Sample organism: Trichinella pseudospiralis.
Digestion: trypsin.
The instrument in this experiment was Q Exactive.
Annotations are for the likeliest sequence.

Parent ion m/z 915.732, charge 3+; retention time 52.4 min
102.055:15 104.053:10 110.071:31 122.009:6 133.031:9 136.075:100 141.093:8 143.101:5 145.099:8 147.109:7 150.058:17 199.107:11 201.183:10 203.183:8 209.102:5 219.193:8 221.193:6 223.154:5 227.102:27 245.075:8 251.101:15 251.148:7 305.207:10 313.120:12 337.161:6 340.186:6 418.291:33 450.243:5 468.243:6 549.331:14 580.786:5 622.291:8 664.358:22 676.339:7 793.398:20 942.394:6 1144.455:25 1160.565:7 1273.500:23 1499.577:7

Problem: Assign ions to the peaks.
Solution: Imm-E (102.055), Imm-M (104.053), Imm-H (110.071), Imm-Y (136.075), y(1) (150.058), int(EP-CO) (199.107), int(AH) (209.102), int(HL-CO) (223.154), int(EP) (227.102), int(DE) (245.075), int(HL) (251.148), intact tag (305.207), y(2) (313.120), int(QAH) (337.161), int(PEI) (340.186), b(1) (418.291), int(IQAH) (450.243), int(PEIQ) (468.243), b(2) (549.331), b(3) (664.358), int(PEIQAH) (676.339), b(4) (793.398), b(5) (942.394), b(7) (1144.455), b(8) (1273.500), b(10) (1499.577)

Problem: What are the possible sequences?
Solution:
- [iTRAQ8plex]-LMDEC[Methylthio]SDEPEIQAHLGQADYM, probability 99%

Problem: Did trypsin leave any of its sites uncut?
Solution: None.

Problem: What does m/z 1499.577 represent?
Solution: You are looking at b(10) at m/z 1499.577, which corresponds to the first 10 residues (LMDECSDEPE), charge 1+.

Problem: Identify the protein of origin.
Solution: Secreted protein (T4C_6079, A0A0V1K6G5), residues 33 to 53 (not unique: other genes encoding it, 3).